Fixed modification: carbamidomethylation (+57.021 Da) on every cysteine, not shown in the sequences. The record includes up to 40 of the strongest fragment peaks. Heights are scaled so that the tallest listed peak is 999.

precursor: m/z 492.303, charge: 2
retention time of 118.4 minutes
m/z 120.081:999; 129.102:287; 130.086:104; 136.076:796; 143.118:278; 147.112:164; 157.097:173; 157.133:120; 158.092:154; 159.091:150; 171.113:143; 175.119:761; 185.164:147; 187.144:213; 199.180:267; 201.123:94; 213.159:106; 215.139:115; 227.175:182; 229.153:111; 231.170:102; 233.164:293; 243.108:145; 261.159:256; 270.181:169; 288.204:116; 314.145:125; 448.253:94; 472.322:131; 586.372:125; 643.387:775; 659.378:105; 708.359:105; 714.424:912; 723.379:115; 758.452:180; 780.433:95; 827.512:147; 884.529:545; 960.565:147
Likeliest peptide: VGLAGNAILR [confident, 99%]
Formula: C43H78N14O12
Calculated monoisotopic mass: 982.5924 Da
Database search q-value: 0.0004
Protein's organism: Homo sapiens
Cleavage: one end was not made by the enzyme
Order not fixed by the main ion series: G5-N6, A7-I8
Ion assignments: 129.102: a2+; 143.118: GL-CO internal; 157.097: b2+; 158.092: y1-NH3+; 171.113: GL internal; 175.119: y1+; 199.180: IL-CO internal; 227.175: IL internal; 243.108: AGN internal; 270.181: b3+; 288.204: y2+; 314.145: AGNA internal; 472.322: y4+; 643.387: y6+; 714.424: y7+; 827.512: y8+; 884.529: y9+

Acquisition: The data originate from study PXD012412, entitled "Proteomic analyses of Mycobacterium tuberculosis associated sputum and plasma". Species listed for the study: Mycobacterium tuberculosis and Homo sapiens. Conditions of this sample: extract: FASP tryptic digest. Proteins were subjected to digestion with trypsin. The peptide ions were fragmented by HCD; the mass spectrometer was Q Exactive.